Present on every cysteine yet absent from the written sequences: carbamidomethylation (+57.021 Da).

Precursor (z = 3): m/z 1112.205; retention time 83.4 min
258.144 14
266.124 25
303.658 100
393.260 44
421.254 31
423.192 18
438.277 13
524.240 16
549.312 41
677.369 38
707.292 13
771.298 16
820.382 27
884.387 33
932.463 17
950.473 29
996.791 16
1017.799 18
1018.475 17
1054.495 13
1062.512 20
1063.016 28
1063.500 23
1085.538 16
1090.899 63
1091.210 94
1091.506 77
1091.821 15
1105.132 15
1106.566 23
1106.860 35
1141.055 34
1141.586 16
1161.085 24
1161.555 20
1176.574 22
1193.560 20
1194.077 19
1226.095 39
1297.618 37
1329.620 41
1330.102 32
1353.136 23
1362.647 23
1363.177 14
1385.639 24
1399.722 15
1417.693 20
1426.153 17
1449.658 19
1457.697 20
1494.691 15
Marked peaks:
423.192: y3 +M[+15.9949]EK
524.240: y4 +T
771.298: y6 +CS
884.387: y7 +L
1054.495: y9 +AV
1329.620: y23^2
1457.697: y25^2 +QQ
421.254: b4
549.312: b5 +Q
677.369: b6 +Q
950.473: b9 +GSE
1297.618: b12 +PSY
1141.055: b20^2
1176.574: b21^2 +A
1226.095: b22^2 +V
1362.647: b24^2 +LC
258.144: y2-H2O
820.382: y7-CH4SO
932.463: b9-H2O
393.260: a4
Putative IDs:
#1 LGLHQQGSEPSYLDRTEQLQAVLCSTM[+15.9949]EK [0.90]
Formula: C140H228N40O50S2; Theoretical neutral mass: 3333.5969 Da; Intensity explained: 38%; Backbone bonds with an ion: 12 of 28; From protein: WD repeat-containing protein 18 (WDR18, Q9BV38); Protein positions: 361-389; Organism: Homo sapiens

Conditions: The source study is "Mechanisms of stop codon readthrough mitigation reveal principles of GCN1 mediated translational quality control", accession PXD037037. Species listed for the study: Caenorhabditis elegans and Homo sapiens. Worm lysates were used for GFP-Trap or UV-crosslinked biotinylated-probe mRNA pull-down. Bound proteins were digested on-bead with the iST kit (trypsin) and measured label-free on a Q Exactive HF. Digestion: trypsin. The measurements used Q Exactive HF as the mass spectrometer and HCD for fragmentation.